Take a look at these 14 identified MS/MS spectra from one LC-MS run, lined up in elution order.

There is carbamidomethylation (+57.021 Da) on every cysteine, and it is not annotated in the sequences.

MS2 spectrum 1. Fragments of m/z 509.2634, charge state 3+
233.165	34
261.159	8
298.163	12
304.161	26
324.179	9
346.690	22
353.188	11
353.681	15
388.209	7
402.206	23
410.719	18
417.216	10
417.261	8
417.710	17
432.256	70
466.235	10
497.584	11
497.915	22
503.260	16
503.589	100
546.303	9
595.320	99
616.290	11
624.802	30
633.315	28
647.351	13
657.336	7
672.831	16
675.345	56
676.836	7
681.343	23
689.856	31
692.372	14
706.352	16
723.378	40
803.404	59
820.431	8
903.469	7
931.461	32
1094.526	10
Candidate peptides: {"FLREEQQYKER": 0.99}
Ions assigned: y2+ at 304.161, y3+ at 432.256, y4+ at 595.320, y4++ at 298.163, y5+ at 723.378, y9++ at 633.315, y10++ at 689.856, b2+ at 261.159, b3+ at 417.261, b4+ at 546.303, b5+ at 675.345, b6+ at 803.404, b6++ at 402.206, b7+ at 931.461, b7++ at 466.235, b8+ at 1094.526, y5-NH3+ at 706.352, y5-H2O++ at 353.188, y5-NH3++ at 353.681, y6-H2O++ at 417.216, y6-NH3++ at 417.710, y9-NH3++ at 624.802, y10-NH3++ at 681.343, b5-H2O+ at 657.336, a2+ at 233.165, a5+ at 647.351, a7+ at 903.469, prec-H2O+++ at 503.260, prec-NH3+++ at 503.589

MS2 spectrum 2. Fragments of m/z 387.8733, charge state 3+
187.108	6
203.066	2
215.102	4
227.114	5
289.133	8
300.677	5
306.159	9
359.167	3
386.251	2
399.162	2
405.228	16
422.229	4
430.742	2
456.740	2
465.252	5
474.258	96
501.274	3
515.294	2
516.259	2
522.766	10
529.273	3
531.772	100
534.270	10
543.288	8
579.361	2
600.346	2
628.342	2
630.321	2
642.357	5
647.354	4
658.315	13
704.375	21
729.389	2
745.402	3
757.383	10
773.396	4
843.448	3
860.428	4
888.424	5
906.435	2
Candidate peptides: {"VDSRGLEVMR": 0.99}
Ions assigned: y2+ at 306.159, y3+ at 405.228, y4+ at 534.270, y5+ at 647.354, y6+ at 704.375, y7++ at 430.742, y8++ at 474.258, y9++ at 531.772, b2+ at 215.102, b6+ at 628.342, b7+ at 757.383, y2-NH3+ at 289.133, y4-H2O+ at 516.259, y7-NH3+ at 843.448, y7-NH3++ at 422.229, y8-H2O++ at 465.252, y9-H2O++ at 522.766, a2+ at 187.108, a6+ at 600.346, a7+ at 729.389, internal DS at 203.066, internal DSR at 359.167

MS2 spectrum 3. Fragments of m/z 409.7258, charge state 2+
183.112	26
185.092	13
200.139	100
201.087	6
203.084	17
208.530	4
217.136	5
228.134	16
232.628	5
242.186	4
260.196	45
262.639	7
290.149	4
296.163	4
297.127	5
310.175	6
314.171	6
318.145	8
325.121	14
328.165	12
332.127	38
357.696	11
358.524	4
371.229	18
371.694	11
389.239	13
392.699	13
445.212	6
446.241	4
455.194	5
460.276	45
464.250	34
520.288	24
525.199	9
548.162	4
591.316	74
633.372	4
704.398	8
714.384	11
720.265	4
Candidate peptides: {"NLMAELK": 0.99}
Ions assigned: y2+ at 260.196, y3+ at 389.239, y4+ at 460.276, y5+ at 591.316, y5++ at 296.163, y6+ at 704.398, b2+ at 228.134, y2-H2O+ at 242.186, y3-H2O+ at 371.229, a2+ at 200.139, internal AE at 201.087, internal MA at 203.084, internal AEL at 314.171, internal MAE at 332.127, internal LMAE at 445.212

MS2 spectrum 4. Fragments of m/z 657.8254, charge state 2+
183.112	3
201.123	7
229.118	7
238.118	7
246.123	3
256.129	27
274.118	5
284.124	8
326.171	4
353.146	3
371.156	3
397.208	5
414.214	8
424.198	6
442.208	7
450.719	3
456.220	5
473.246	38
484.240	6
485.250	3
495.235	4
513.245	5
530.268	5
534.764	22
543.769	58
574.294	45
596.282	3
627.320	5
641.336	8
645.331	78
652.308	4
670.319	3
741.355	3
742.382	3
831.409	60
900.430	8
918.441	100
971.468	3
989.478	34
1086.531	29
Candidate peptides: {"LDPASWATPNSR": 0.99}
Ions assigned: y4+ at 473.246, y5+ at 574.294, y6+ at 645.331, y7+ at 831.409, y8+ at 918.441, y9+ at 989.478, y10+ at 1086.531, y10++ at 543.769, b2+ at 229.118, b3+ at 326.171, b4+ at 397.208, b5+ at 484.240, b6+ at 670.319, b7+ at 741.355, y4-NH3+ at 456.220, y6-H2O+ at 627.320, y8-H2O+ at 900.430, y8-H2O++ at 450.719, y9-H2O+ at 971.468, y10-H2O++ at 534.764, b6-H2O+ at 652.308, a2+ at 201.123, internal PAS-H2O at 238.118, internal SW-CO at 246.123, internal PAS at 256.129, internal SW at 274.118, internal DPA at 284.124, internal DPAS at 371.156, internal PASW at 442.208, internal PASWA at 513.245

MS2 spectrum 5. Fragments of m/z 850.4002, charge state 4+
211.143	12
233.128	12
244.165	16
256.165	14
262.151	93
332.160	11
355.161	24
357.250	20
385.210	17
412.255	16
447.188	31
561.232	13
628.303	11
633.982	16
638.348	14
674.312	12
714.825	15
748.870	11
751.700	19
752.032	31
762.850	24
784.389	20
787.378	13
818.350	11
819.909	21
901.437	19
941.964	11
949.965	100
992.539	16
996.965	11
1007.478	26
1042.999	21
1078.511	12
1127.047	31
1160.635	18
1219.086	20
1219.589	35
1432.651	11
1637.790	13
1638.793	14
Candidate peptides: {"SSNPYADVQPSPAADPYAANLYHNAPRPGDSR": 0.90}
Ions assigned: y2+ at 262.151, y13++ at 748.870, y14++ at 784.389, y15+ at 1638.793, y15++ at 819.909, y16++ at 901.437, y17++ at 949.965, y18++ at 1007.478, y19++ at 1042.999, y20++ at 1078.511, y21++ at 1127.047, y21+++ at 751.700, y23++ at 1219.086, internal PYA at 332.160, internal PAAD at 355.161, internal PYAD at 447.188, internal PYADVQ at 674.312, y21+++ isotope at 752.032, y23++ isotope at 1219.589

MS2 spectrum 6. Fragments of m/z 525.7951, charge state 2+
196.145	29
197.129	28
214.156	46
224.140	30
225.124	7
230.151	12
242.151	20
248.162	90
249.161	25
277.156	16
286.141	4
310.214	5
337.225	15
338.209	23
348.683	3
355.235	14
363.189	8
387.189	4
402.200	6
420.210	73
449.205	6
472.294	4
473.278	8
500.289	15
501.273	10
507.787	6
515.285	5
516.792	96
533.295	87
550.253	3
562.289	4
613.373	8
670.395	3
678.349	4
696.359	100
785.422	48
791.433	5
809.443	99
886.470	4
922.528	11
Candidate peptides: {"QLLYIGDTK": 0.99}
Ions assigned: y2+ at 248.162, y3+ at 363.189, y4+ at 420.210, y5+ at 533.295, y6+ at 696.359, y6++ at 348.683, y7+ at 809.443, y8+ at 922.528, b2+ at 242.151, b3+ at 355.235, y2-H2O+ at 230.151, y4-H2O+ at 402.200, y5-H2O+ at 515.285, y6-H2O+ at 678.349, y7-H2O+ at 791.433, b2-H2O+ at 224.140, b2-NH3+ at 225.124, b3-H2O+ at 337.225, b3-NH3+ at 338.209, b4-H2O+ at 500.289, b4-NH3+ at 501.273, b5-H2O+ at 613.373, b6-H2O+ at 670.395, b7-H2O+ at 785.422, b8-H2O+ at 886.470, a2+ at 214.156, prec-H2O++ at 516.792, internal LY-CO at 249.161, internal LY at 277.156, internal IGD at 286.141, internal IGDT at 387.189, internal YIGD at 449.205

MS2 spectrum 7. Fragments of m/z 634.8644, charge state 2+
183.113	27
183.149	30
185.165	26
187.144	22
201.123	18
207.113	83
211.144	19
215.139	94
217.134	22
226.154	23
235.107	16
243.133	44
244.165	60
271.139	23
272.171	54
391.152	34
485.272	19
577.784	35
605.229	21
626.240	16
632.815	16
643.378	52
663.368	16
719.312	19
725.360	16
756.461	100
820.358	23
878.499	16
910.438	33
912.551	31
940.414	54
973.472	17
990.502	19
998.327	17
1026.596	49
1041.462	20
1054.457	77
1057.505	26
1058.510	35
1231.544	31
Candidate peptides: {"LENGVLSVNVPK": 0.90}
Ions assigned: y2+ at 244.165, y6+ at 643.378, y7+ at 756.461, y9+ at 912.551, y10+ at 1026.596, b2+ at 243.133, y2-H2O+ at 226.154, a2+ at 215.139, internal NGV at 271.139

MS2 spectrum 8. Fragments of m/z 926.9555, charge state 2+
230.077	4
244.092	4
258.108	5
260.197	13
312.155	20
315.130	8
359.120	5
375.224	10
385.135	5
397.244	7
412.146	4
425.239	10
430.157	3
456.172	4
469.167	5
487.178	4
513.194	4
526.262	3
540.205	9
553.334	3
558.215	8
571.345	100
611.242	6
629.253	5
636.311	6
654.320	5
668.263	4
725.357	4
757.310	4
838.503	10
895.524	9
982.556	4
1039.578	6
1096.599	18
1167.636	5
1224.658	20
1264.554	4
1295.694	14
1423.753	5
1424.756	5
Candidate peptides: {"DGGEAGAAGAGGSGPGIPVDIK": 0.99}
Ions assigned: y2+ at 260.197, y3+ at 375.224, y5+ at 571.345, y8+ at 838.503, y9+ at 895.524, y10+ at 982.556, y11+ at 1039.578, y12+ at 1096.599, y13+ at 1167.636, y14+ at 1224.658, y15+ at 1295.694, y17+ at 1423.753, b3+ at 230.077, b4+ at 359.120, b5+ at 430.157, b6+ at 487.178, b7+ at 558.215, b8+ at 629.253, b10+ at 757.310, y5-H2O+ at 553.334, b5-H2O+ at 412.146, b6-H2O+ at 469.167, b7-H2O+ at 540.205, b8-H2O+ at 611.242, b9-H2O+ at 668.263, b17-H2O+ at 1264.554, internal GGE at 244.092, internal GEA at 258.108, internal PVD at 312.155, internal GGEA at 315.130, internal IPVD at 425.239, y17+ isotope at 1424.756

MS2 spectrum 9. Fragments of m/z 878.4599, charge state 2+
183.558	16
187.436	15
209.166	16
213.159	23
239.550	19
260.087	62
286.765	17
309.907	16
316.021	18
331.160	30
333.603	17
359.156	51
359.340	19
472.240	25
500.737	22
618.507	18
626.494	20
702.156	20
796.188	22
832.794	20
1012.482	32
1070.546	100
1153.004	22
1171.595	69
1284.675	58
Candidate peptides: {"SGDVLLTPDEQQLVNK": 0.90}
Ions assigned: y9+ at 1070.546, y10+ at 1171.595, y11+ at 1284.675, b3+ at 260.087, b4+ at 359.156, b5+ at 472.240, a4+ at 331.160, internal VL at 213.159

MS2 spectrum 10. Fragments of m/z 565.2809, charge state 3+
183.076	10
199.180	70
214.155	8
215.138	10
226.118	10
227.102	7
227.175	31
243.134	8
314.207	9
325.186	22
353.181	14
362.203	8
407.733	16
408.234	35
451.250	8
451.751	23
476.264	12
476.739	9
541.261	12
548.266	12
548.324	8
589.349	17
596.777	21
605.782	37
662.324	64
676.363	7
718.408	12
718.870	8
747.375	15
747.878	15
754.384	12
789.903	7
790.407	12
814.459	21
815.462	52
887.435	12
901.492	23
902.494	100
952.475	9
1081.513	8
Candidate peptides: {"EAGLLEEFEKGETGGK": 0.99}
Ions assigned: y4+ at 362.203, y6+ at 548.266, y7+ at 676.363, y9+ at 952.475, y9++ at 476.739, y10+ at 1081.513, y10++ at 541.261, y11++ at 605.782, y12++ at 662.324, y13++ at 718.870, y14++ at 747.375, y11-H2O++ at 596.777, b2-H2O+ at 183.076, b4-H2O+ at 353.181, y14++ isotope at 747.878
Likely co-fragmented peptide: LISPQIMVAR/2 at m/z 564.33, with b2+ at 227.175, b3+ at 314.207, y4+ at 476.264, y5+ at 589.349, y7+ at 814.459, y8+ at 901.492

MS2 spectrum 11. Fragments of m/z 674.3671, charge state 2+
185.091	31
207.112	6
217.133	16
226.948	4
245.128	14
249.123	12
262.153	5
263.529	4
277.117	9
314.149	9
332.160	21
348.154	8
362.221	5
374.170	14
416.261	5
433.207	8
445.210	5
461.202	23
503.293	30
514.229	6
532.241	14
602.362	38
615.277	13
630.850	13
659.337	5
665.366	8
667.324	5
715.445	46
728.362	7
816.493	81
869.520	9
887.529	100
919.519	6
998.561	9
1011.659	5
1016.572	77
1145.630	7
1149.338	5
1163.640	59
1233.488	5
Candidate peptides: {"SPFEATIVSQLR": 0.99}
Ions assigned: y3+ at 416.261, y4+ at 503.293, y5+ at 602.362, y6+ at 715.445, y7+ at 816.493, y8+ at 887.529, y9+ at 1016.572, y10+ at 1163.640, y11++ at 630.850, b2+ at 185.091, b3+ at 332.160, b4+ at 461.202, b5+ at 532.241, y8-H2O+ at 869.520, y9-H2O+ at 998.561, y10-H2O+ at 1145.630, b3-H2O+ at 314.149, b5-H2O+ at 514.229, b6-H2O+ at 615.277, b7-H2O+ at 728.362, a4+ at 433.207, prec-H2O++ at 665.366, internal PF-CO at 217.133, internal PF at 245.128, internal FE-CO at 249.123, internal FE at 277.117, internal FEA at 348.154, internal PFE at 374.170, internal PFEA at 445.210, internal PFEATI at 659.337

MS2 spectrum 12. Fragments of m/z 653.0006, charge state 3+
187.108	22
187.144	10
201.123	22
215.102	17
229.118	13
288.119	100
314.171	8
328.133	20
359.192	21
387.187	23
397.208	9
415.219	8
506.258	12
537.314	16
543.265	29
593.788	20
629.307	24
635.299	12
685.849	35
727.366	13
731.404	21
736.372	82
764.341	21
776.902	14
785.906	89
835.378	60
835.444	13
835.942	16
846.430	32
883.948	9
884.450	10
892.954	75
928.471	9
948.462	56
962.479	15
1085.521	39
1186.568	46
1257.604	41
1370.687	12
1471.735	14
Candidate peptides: {"TADVVTLATHLAEETTER": 0.99}
Ions assigned: y4+ at 506.258, y5+ at 635.299, y6+ at 764.341, y7+ at 835.378, y8+ at 948.462, y9+ at 1085.521, y9++ at 543.265, y10+ at 1186.568, y10++ at 593.788, y11+ at 1257.604, y11++ at 629.307, y12+ at 1370.687, y12++ at 685.849, y13+ at 1471.735, y13++ at 736.372, y14++ at 785.906, y15++ at 835.444, y16++ at 892.954, y17++ at 928.471, b3+ at 288.119, b4+ at 387.187, b15++ at 776.902, y13-H2O++ at 727.366, y16-H2O++ at 883.948, a4+ at 359.192, internal DV-CO at 187.108, internal VT at 201.123, internal DV at 215.102, internal DVV at 314.171, internal DVVT at 415.219, y15++ isotope at 835.942, y16-H2O++ isotope at 884.450

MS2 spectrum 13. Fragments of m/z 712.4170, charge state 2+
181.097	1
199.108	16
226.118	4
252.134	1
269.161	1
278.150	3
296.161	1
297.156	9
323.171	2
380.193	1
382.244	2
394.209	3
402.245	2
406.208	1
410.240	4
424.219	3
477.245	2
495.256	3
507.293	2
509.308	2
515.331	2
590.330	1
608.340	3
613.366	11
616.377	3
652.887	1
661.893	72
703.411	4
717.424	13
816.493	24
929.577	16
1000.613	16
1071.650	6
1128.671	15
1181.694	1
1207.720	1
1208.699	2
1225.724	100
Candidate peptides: {"TPPGAAIVTTLLNR": 0.99}
Ions assigned: y3+ at 402.245, y4+ at 515.331, y5+ at 616.377, y6+ at 717.424, y7+ at 816.493, y8+ at 929.577, y9+ at 1000.613, y10+ at 1071.650, y11+ at 1128.671, y12+ at 1225.724, y12++ at 613.366, y13++ at 661.893, b2+ at 199.108, b3+ at 296.161, b5+ at 424.219, b6+ at 495.256, b7+ at 608.340, y12-H2O+ at 1207.720, y12-NH3+ at 1208.699, y13-H2O++ at 652.887, b2-H2O+ at 181.097, b3-H2O+ at 278.150, b5-H2O+ at 406.208, b6-H2O+ at 477.245, b7-H2O+ at 590.330, prec-H2O++ at 703.411, internal PGA at 226.118, internal PPG at 252.134, internal PGAA at 297.156, internal PPGA at 323.171, internal PPGAA at 394.209, internal PGAAI at 410.240, internal PPGAAI at 507.293, internal PGAAIV at 509.308

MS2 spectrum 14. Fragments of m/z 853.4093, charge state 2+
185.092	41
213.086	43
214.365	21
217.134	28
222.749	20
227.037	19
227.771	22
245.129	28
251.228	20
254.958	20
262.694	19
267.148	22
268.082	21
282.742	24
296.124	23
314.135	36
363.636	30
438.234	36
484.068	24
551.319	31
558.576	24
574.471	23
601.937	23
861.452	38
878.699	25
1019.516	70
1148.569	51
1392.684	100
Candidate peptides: {"DPTPFESAFYLYQK": 0.99}
Ions assigned: y3+ at 438.234, y4+ at 551.319, y6+ at 861.452, y8+ at 1019.516, y9+ at 1148.569, y11+ at 1392.684, b2+ at 213.086, b3+ at 314.135, b3-H2O+ at 296.124, a2+ at 185.092, internal PF-CO at 217.134, internal PF at 245.129

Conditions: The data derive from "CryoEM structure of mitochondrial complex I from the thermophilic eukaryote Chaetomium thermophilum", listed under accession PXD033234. Origin (species): Thermochaetoides thermophila. Digestion: trypsin. Fragmentation: HCD; instrument: Orbitrap Fusion Lumos.